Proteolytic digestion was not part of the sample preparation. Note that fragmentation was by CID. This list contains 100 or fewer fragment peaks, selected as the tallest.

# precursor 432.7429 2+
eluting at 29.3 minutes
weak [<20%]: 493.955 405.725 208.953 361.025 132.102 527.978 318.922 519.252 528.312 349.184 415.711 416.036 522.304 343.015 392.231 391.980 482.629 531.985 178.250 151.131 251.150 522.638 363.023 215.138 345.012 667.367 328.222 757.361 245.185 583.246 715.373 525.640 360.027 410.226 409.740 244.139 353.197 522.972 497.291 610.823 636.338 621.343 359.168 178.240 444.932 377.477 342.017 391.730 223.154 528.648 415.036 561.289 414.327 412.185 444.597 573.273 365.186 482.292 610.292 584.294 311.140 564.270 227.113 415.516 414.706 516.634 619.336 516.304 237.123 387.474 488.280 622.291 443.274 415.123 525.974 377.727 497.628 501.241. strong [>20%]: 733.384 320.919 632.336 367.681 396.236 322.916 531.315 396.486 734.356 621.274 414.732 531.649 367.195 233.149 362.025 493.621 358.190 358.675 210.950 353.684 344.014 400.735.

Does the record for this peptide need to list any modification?
No, there is none to report.

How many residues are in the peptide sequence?
A total of 8 residues.

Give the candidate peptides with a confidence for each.
* SRTSSLTL (prob. 85%)

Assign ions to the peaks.
132.10 [y1], 215.14 [y2-18], 227.11 [b2-17], 233.15 [y2], 244.14 [b2], 328.22 [y3-18], 358.19 [b7-18^2], 367.20 [b7^2], 501.24 [b5-18], 519.25 [b5], 621.34 [y6], 632.34 [b6], 715.37 [b7-18], 733.38 [b7]

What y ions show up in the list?
y1, y2 and y6.

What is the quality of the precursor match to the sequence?
Against the calculated m/z of 432.7429, the error is 0.0 ppm.